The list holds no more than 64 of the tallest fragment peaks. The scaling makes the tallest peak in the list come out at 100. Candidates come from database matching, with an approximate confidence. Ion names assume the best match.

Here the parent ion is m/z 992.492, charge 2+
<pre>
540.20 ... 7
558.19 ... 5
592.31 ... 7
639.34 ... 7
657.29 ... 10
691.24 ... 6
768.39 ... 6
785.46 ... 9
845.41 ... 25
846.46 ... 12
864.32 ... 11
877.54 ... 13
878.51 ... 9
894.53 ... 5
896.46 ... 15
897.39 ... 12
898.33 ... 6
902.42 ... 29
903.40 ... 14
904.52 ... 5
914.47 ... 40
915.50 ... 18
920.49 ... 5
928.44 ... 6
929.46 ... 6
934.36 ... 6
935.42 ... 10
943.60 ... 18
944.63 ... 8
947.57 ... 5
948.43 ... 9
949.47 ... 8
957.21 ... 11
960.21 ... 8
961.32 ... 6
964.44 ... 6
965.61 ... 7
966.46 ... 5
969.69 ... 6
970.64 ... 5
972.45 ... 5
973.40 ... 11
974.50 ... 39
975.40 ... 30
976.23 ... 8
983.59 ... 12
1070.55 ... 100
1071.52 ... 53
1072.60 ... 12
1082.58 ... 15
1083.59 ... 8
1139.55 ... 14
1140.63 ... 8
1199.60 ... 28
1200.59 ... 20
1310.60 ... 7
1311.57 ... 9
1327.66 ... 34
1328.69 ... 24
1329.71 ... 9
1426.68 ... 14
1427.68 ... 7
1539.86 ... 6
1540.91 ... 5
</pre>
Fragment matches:
540.20: b6-H2O
558.19: b6
639.34: b7-H2O
657.29: b7
691.24: y7
768.39: b8-NH3
785.46: b8
845.41: y9
846.46: y9 M+1
896.46: b9-H2O
902.42: y10
903.40: y10 M+1
914.47: b9
915.50: b9 M+1
973.40: y11
983.59: parent-H2O(2+)
1070.55: y12
1071.52: y12 M+1
1082.58: b11
1083.59: b11 M+1
1139.55: b12
1140.63: b12 M+1
1199.60: y13
1200.59: y13 M+1
1310.60: y14-NH3
1327.66: y14
1328.69: y14 M+1
1426.68: y15
1427.68: y15 M+1
1539.86: y16
1540.91: y16 M+1
Interpretation: SAASQLVQEPAGPGPSSSSAR - 99%
Formula: C81H134N26O32 | Explained intensity: 64% | Cleavages seen: 9 of 20 | Taxon: Chlamydomonas reinhardtii | Order taken from the database: S1-Q5, P13-G14, P15-R21

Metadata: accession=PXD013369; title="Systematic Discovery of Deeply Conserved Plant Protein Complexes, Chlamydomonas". This sample is of Chlamydomonas reinhardtii origin. Conditions of this sample: run type: fraction series; material: whole cells; fraction: 50. Peptides were generated by digestion with trypsin. Ion dissociation was performed by CID. MS2 resolution: low (0.5 m/z tolerance).